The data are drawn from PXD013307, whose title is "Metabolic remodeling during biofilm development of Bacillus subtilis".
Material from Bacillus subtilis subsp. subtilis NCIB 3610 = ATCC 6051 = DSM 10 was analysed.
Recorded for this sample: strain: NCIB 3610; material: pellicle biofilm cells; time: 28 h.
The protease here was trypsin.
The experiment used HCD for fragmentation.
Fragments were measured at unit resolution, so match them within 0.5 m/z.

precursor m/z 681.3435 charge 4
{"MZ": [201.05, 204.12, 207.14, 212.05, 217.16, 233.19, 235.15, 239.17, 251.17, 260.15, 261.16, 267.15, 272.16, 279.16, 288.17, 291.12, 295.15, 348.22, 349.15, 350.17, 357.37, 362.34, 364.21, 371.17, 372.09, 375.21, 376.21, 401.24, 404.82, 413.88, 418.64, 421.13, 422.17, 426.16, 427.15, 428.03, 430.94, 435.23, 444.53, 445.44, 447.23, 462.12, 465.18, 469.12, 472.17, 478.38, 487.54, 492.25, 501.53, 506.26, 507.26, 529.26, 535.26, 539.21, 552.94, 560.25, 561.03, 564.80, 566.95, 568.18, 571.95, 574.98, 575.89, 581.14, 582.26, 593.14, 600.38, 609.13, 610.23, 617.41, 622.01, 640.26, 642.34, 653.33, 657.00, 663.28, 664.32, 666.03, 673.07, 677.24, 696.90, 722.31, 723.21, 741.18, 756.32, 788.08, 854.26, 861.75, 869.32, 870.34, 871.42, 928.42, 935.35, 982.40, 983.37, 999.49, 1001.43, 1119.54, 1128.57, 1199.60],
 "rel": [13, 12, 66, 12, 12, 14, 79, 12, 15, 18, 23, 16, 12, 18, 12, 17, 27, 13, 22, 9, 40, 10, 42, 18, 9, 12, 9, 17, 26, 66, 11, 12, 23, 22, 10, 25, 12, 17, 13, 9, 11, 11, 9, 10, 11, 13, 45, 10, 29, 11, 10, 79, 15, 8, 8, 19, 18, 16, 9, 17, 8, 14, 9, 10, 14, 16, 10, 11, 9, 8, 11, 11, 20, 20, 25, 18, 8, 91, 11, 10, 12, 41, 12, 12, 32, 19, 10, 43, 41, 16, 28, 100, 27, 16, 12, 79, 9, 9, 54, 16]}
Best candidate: HTKPGGYLFFMIPNHLFESSQSGK
Certainty: 0.99
Chemical formula: C126H184N32O34S | Calculated monoisotopic mass: 2721.3373 Da | Precursor error: +2.8 ppm | Explained intensity: 22% | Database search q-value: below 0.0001 | Protein: Uncharacterized protein YtxK (ytxK, P37876) | Residues: 230-253 | Taxon: Bacillus subtilis | Measured neutral mass: 2721.345 Da | Order not shown by the fragments: H1-T2, K3-G5, G6-F9, M11-I12, P13-N14, S20-Q21, G23-K24
Peaks accounted for: 666.03 (y12++), 861.75 (y15++), 722.31 (y7+), 869.32 (y8+), 261.16 (b5++), 349.15 (b3-H2O+), 788.08 (y14++), 560.25 (b6-H2O+ or y10++), 291.12 (y3+), 401.24 (y4-H2O+), 870.34 (y8+ isotope), 982.40 (y9+), 593.14 (y6+), 239.17 (b2+), 204.12 (y2+), 696.90 (b12++), 723.21 (y7+ isotope), 983.37 (y9+ isotope), 447.23 (b4-NH3+), 506.26 (y5+), 1119.54 (y10+)